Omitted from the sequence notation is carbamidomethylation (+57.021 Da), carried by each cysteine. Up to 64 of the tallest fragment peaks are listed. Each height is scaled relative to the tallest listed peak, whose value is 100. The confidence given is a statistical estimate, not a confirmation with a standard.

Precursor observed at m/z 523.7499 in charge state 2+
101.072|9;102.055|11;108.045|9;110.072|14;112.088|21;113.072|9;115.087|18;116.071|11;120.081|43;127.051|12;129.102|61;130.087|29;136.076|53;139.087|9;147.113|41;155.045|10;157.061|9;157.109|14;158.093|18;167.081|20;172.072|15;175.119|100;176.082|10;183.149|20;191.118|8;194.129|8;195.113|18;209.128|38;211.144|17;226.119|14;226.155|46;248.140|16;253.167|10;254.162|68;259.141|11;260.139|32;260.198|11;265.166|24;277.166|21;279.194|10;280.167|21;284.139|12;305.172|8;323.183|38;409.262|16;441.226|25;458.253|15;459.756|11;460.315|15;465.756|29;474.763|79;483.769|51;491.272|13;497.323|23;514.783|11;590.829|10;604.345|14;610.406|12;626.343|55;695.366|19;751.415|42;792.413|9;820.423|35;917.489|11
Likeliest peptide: RPS[Phospho]PAPWR (99%)
Elemental formula: C44H68N15O13P
Calculated mass: 1045.4859 Da
Precursor error: -0.6 ppm
Intensity explained: 32%
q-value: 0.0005
From protein: CCCH zinc finger and SMR domain-containing protein (NCU07418, Q7S1F5)
Protein's organism: Neurospora crassa
Order not fixed by the main ion series: R1-P2, P4-A5, P6-W7
Peaks accounted for:
| m/z | ion |
|---|---|
| 175.119 | y1+ |
| 458.253 | y3+ |
| 626.343 | y5+ |
| 254.162 | b2+ |
| 157.109 | y1-H2O+ |
| 158.093 | y1-NH3+ |
| 441.226 | y3-NH3+ |
| 695.366 | y6-H3PO4+ |
| 792.413 | y7-H3PO4+ |
| 323.183 | b3-H3PO4+ |
| 491.272 | b5-H3PO4+ |
| 474.763 | p-H3PO4++ |
| 112.088 | imm R-NH3 |

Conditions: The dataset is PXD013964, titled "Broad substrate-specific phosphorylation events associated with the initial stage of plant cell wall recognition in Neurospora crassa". The sample under study is from Neurospora crassa. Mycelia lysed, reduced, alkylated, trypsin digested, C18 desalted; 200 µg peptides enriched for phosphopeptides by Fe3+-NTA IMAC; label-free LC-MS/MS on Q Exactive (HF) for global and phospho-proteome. Peptides were produced with trypsin as the protease.